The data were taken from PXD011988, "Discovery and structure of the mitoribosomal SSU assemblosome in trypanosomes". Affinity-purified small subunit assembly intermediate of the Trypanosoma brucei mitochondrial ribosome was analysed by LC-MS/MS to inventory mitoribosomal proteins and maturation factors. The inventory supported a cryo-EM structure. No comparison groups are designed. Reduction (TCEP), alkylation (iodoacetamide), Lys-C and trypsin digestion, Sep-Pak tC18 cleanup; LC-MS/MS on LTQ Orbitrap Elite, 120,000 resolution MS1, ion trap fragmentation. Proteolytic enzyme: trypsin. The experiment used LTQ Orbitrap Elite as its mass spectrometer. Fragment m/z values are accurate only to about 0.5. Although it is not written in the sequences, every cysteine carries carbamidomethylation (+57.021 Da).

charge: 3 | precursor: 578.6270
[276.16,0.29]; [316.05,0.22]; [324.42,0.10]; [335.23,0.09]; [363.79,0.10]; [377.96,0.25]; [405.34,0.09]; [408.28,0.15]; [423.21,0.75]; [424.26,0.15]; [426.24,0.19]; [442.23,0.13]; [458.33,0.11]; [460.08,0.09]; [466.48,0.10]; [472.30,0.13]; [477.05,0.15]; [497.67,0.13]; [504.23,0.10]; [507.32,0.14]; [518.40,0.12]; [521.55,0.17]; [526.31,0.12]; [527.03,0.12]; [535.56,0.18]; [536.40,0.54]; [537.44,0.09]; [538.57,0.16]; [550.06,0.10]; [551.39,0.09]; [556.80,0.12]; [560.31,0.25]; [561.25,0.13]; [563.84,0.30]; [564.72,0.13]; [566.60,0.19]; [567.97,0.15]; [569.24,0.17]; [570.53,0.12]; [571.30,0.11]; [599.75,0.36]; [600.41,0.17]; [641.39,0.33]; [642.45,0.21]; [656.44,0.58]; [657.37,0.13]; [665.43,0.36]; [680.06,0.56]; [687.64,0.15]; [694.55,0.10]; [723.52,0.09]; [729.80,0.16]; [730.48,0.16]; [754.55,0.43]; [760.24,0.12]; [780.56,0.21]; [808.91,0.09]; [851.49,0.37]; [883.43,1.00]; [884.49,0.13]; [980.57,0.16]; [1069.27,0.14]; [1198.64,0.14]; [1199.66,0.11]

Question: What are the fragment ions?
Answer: 276.16 [y2], 423.21 [y3], 536.40 [y4], 665.43 [y5], 851.49 [y6], 426.24 [y6++], 980.57 [y7], 641.39 [b5], 754.55 [b6], 377.96 [b6++], 883.43 [b7], 442.23 [b7++], 535.56 [b8++], 1198.64 [b9], 599.75 [b9++], 656.44 [b10++], 780.56 [b12++], 518.40 [y4-H2O], 526.31 [b8-H2O++], 424.26 [y3 isotope], 537.44 [y4 isotope], 884.49 [b7 isotope], 1199.66 [b9 isotope]

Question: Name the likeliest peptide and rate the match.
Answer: [Gln->pyro-Glu]-QRPEFLEWELFTR, 99%

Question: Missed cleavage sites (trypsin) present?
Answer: None.

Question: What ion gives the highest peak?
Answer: m/z 883.43 is b7: the first 7 residues (QRPEFLE), charge 1+.

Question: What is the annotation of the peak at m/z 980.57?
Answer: The signal at m/z 980.57 is annotated y7: the last 7 residues (EWELFTR), charge 1+.